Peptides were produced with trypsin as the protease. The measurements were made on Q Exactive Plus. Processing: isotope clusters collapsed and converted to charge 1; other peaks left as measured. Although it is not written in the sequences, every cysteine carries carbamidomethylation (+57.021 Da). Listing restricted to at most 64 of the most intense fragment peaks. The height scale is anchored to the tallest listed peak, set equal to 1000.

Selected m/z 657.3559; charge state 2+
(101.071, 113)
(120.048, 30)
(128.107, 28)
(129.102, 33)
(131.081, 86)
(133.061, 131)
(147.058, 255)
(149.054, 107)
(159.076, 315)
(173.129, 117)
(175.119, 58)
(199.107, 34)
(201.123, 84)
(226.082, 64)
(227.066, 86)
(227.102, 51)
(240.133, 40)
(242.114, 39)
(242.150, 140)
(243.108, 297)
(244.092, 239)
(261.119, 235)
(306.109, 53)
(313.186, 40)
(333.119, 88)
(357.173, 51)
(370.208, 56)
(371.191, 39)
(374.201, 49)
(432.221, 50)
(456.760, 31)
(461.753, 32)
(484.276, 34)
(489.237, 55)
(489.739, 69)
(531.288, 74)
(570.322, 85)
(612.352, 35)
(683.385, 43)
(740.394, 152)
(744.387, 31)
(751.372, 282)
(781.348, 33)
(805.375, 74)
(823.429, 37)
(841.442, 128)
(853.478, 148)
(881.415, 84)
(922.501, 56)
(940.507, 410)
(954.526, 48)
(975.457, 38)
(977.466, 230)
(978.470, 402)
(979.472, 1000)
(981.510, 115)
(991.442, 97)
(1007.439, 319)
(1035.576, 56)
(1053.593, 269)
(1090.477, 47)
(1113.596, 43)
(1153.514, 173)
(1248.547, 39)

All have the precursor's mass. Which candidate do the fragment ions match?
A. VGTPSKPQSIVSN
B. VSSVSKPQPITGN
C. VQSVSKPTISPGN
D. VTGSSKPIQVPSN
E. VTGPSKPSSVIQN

E

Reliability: 99%
Fragment ions: 101.071: immonium Q, 133.061: y1, 173.129: a2, 201.123: b2, 240.133: b3-H2O, 242.114: internal GPS, 243.108: y2-H2O, 244.092: y2-NH3, 261.119: y2, 313.186: internal PSK, 357.173: y3-NH3, 370.208: internal GPSK, 371.191: internal PSSV, 374.201: y3, 461.753: b10-H2O++, 484.276: internal PSSVI, 570.322: b6, 744.387: y7, 823.429: b9-H2O, 841.442: b9, 922.501: b10-H2O, 940.507: b10, 1035.576: b11-H2O, 1053.593: b11, 1113.596: y11